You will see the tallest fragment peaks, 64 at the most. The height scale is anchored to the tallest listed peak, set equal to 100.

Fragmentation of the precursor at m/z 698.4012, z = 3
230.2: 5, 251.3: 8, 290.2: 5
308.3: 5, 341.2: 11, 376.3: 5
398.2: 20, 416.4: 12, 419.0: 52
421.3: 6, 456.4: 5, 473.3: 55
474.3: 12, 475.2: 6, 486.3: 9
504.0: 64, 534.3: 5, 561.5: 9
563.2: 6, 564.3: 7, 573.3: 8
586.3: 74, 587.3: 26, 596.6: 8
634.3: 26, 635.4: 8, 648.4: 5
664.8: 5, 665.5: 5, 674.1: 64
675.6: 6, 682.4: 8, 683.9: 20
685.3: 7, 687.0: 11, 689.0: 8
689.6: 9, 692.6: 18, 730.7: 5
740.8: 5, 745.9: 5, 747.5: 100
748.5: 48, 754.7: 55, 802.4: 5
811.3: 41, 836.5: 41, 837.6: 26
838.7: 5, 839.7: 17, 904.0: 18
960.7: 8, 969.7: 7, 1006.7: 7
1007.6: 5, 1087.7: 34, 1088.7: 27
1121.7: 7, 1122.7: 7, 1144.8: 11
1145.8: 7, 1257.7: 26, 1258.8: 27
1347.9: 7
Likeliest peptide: (tmt)-WFALPQDGLHLLGQLR
Probability correct: 99%
PTMs: a TMT 6/10/11-plex tag on the N-terminus | Chemical formula: C96[13C]4H154N25[15N]O23 | Monoisotopic mass: 2092.1785 Da | Explained intensity: 78% | From protein: Uncharacterized protein (PAPYR_6161, A0ABQ8UHC3) | Location: 115-130 | Neutral mass: 2092.182 Da | Residues whose order the peaks leave open: W1-A3, P5-Q6, G8-L9, H10-L11, G13-Q14, L15-R16
Labelled peaks:
747.5: b_4
586.3: y_5
504.0: y_9++
674.1: y_12++
473.3: y_4
754.7: b_11++
419.0: y_7++
748.5: b_4 isotope
836.5: y_7
811.3: b_12++
1087.7: b_7
1088.7: b_7 isotope
634.3: b_3
587.3: y_5 isotope
837.6: y_7 isotope
1257.7: b_9
398.2: y_3-H2O
692.6: precursor-H2O+++
904.0: b_14++
839.7: y_15++ or b_13++
416.4: y_3 or b_1
474.3: y_4 isotope
561.5: y_10++
635.4: b_3 isotope
682.4: y_6-NH3
689.0: b_10-H2O++
1121.7: y_10
1006.7: y_9
730.7: y_13++
1007.6: y_9 isotope
456.4: y_4-NH3

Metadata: The sample analysed here came from Paratrimastix pyriformis. Digested with trypsin. Fragmentation by CID; spectra measured on Orbitrap Fusion. MS2 resolution: low (0.5 m/z tolerance).